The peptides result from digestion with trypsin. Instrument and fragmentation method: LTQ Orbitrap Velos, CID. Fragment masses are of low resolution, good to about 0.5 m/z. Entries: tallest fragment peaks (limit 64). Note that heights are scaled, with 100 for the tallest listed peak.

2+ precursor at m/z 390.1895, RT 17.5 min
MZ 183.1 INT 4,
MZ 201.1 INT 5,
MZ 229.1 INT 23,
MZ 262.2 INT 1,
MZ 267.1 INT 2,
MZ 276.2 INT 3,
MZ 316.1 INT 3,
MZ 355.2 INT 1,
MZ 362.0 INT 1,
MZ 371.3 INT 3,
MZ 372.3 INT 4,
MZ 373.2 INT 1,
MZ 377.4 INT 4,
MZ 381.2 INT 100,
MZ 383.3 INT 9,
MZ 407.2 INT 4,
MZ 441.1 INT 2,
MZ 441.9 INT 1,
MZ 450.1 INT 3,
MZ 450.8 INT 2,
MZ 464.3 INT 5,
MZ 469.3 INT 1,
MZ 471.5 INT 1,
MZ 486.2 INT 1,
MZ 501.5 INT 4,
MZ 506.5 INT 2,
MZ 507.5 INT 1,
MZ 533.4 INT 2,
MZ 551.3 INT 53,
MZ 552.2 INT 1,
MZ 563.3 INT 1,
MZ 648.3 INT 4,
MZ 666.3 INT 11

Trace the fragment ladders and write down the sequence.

Taking the precursor at m/z 390.1895 with its charge of 2+, we get a neutral mass of 778.364 Da.

From a start of water plus a proton (19.018), the y ions read from the C-terminal end:
y2 276.2: +257.2 = tentatively A + W, or E + K/Q, or R + T, order unknown
y3 407.2: +131.0 = M
y4 464.3: +57.1 = G
y5 551.3: +87.0 = S
y6 666.3: +115.0 = D
Delta (MH+ - last y): 113.1 = L/I

b series, reading in from the N-terminus, initial value a proton (1.007):
b2 229.1: +228.1 = tentatively D + L/I, or E + V, or M + P, or N + N, order unknown
b3 316.1: +87.0 = S

Reading, N- to C-terminus: LDSGM(257.2 Da) (unresolved stretches are given as masses). I and L are not distinguished.

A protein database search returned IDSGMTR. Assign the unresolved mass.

257.2 Da is TR, whose residues add up to 257.149.
The peptide's calculated mass is 778.364 Da.

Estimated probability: 99%
Assigned peaks: a2 = 201.1, b2 = 229.1, y5-H2O^2 = 267.1, y2 = 276.2, b3 = 316.1, parent-H2O^2 = 381.2, y3 = 407.2, y4 = 464.3, y5-H2O = 533.4, y5 = 551.3, y5 13C = 552.2, y6-H2O = 648.3, y6 = 666.3